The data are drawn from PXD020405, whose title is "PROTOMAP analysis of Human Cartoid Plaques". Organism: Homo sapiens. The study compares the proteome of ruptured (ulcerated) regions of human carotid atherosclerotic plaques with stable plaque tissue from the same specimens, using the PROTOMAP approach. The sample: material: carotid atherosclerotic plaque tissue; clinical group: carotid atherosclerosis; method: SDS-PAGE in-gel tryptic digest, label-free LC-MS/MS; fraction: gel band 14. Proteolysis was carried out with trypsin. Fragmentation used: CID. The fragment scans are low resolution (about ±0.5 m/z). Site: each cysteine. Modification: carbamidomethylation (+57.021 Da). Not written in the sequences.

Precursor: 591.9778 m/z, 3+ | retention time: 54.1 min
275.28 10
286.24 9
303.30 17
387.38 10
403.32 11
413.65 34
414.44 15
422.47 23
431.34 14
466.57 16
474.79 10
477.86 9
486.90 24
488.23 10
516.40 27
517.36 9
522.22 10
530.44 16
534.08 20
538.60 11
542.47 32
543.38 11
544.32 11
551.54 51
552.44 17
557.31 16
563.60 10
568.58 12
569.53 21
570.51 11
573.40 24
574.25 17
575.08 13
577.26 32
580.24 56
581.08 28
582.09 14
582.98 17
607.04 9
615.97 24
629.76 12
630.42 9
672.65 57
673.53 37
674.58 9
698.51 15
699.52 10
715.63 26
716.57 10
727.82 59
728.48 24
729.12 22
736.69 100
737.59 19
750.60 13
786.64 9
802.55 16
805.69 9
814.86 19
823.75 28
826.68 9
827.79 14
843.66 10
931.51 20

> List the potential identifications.
1. CK[Methyl]QLEEEQQALQKK (90%)

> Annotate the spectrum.
y4 = 516.40 | y6 = 715.63 | y7 = 843.66 | y7^2+ = 422.47 | y8^2+ = 486.90 | y9^2+ = 551.54 | y10^2+ = 615.97 | y11^2+ = 672.65 | y12^2+ = 736.69 | b2 = 303.30 | b3 = 431.34 | b6 = 802.55 | b7 = 931.51 | b7^2+ = 466.57 | b8^2+ = 530.44 | b12^2+ = 750.60 | b13^2+ = 814.86 | y5-H2O = 569.53 | b2-NH3 = 286.24 | y2 or a2 = 275.28 | y3 or a3 = 403.32 | y4 M+1 = 517.36 | y6 M+1 = 716.57

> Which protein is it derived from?
Tropomyosin beta chain (TPM2, P07951), residues 36 to 49.

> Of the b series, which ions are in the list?
b2, b3, b6, b7, b8, b12 and b13.